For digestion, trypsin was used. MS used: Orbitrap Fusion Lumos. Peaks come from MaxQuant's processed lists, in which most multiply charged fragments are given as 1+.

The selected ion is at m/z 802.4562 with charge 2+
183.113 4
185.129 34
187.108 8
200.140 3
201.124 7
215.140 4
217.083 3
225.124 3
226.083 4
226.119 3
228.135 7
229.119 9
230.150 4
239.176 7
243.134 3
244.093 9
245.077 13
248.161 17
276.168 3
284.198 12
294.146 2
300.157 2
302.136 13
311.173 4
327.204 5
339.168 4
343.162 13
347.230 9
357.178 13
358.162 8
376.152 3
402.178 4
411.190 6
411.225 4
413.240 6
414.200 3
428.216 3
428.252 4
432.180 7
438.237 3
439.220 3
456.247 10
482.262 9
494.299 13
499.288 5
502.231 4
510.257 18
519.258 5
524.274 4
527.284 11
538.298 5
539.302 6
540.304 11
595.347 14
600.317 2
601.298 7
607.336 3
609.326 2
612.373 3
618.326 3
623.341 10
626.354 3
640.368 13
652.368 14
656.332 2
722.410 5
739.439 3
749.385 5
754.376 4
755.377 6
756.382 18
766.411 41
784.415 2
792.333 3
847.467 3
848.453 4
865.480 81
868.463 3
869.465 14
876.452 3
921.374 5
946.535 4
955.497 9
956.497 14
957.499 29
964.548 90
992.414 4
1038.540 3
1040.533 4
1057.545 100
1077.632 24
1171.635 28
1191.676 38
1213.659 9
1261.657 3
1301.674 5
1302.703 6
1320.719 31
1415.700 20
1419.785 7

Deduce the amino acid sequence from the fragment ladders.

Given a precursor m/z of 802.4562 and a charge of 2+, the neutral mass equals 1602.898 Da.

We read the y series from the C-terminus, starting from water plus a proton (19.018):
y2 248.161: +229.143 = a gap, perhaps K + T
y3 347.230: +99.069 = V
y4 494.299: +147.069 = F
y5 595.347: +101.048 = T
y6 652.368: +57.021 = G
y7 766.411: +114.043 = N
y8 865.480: +99.069 = V
y9 964.548: +99.068 = V
y10 1077.632: +113.084 = L/I
y11 1191.676: +114.044 = N
y12 1320.719: +129.043 = E
y13 1419.785: +99.066 = V
The gap from the last y ion to the whole peptide (MH+) is 184.12, which corresponds to a gap, perhaps A + L/I

In the b series, reading runs from the N-terminus and begins at a proton (1.007):
b2 185.129: +184.122 = a gap, perhaps A + L/I
b3 284.198: +99.069 = V
b4 413.240: +129.042 = E
b5 527.284: +114.044 = N
b6 640.368: +113.084 = L/I
b7 739.439: +99.071 = V

Result: (184.122 Da)VENLVVNGTFV(229.143 Da), incomplete where a mass is shown. L = Leu or Ile.

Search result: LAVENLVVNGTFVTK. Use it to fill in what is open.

184.122 Da is LA, whose residues add up to 184.121.
229.143 Da is TK, whose residues add up to 229.143.
Total: 1602.898 Da calculated, 1602.898 Da from the precursor.

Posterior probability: 99%
Annotated peaks:
183.113  internal VT-H2O
185.129  b2
200.140  internal NL-CO
201.124  internal VT
226.083  internal EN-H2O
228.135  internal NL
229.119  internal VE
230.150  y2-H2O
244.093  internal EN
248.161  y2
284.198  b3
300.157  internal AVE
327.204  internal NLV
339.168  internal ENL-H2O
343.162  internal VEN
347.230  y3
357.178  internal ENL
413.240  b4
414.200  internal AVEN
456.247  internal VENL
494.299  y4
499.288  a5
510.257  b5-NH3
527.284  b5
595.347  y5
612.373  a6
623.341  b6-NH3
640.368  b6
652.368  y6
722.410  b7-NH3
739.439  b7
749.385  y7-NH3
766.411  y7
847.467  y8-H2O
848.453  y8-NH3
865.480  y8
946.535  y9-H2O
964.548  y9
1077.632  y10
1191.676  y11
1302.703  y12-H2O
1320.719  y12
1419.785  y13